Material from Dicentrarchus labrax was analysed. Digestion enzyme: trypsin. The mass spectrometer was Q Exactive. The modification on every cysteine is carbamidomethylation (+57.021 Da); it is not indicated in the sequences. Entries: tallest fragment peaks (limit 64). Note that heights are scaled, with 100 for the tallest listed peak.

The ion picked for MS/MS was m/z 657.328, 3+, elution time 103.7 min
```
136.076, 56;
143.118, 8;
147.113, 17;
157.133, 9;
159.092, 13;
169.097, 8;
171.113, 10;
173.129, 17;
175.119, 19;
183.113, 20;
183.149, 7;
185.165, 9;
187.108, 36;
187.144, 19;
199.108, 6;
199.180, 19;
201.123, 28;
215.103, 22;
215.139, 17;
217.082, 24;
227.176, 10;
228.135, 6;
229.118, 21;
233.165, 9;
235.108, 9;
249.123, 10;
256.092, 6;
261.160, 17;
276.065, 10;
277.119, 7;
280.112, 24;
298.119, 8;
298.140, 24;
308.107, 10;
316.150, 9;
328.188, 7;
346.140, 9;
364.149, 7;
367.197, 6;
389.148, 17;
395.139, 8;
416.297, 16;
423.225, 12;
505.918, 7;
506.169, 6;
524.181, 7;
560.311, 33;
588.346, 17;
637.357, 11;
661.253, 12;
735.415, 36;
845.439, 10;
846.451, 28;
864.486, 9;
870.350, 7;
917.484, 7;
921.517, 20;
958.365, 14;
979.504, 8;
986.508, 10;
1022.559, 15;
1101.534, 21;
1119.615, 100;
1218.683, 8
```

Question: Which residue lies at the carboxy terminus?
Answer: It is arginine (R).

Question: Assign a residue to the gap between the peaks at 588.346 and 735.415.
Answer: Gap 147.069: phenylalanine (F), residue mass 147.068.

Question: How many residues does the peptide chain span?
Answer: Residue count: 17.

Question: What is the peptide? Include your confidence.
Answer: IDCFSEVPTSVFGDKLR
Estimated confidence: 99%
Other contenders: none

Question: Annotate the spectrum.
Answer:
* 175.119 = y1
* 201.123 = a2
* 229.118 = b2
* 298.140 = internal SEV-H2O
* 316.150 = internal SEV
* 346.140 = internal FSE-H2O
* 364.149 = internal FSE
* 389.148 = b3
* 395.139 = internal CFS
* 416.297 = y3
* 524.181 = internal CFSE
* 560.311 = y10++
* 588.346 = y5
* 735.415 = y6
* 921.517 = y8
* 1022.559 = y9
* 1119.615 = y10
* 1218.683 = y11
Probable second peptide in the scan: LGYDNITIFEK, 2+, precursor 656.84. Ions: y1 147.113, b2 171.113, y3 423.225, y5 637.357, y7 864.486, y8 979.504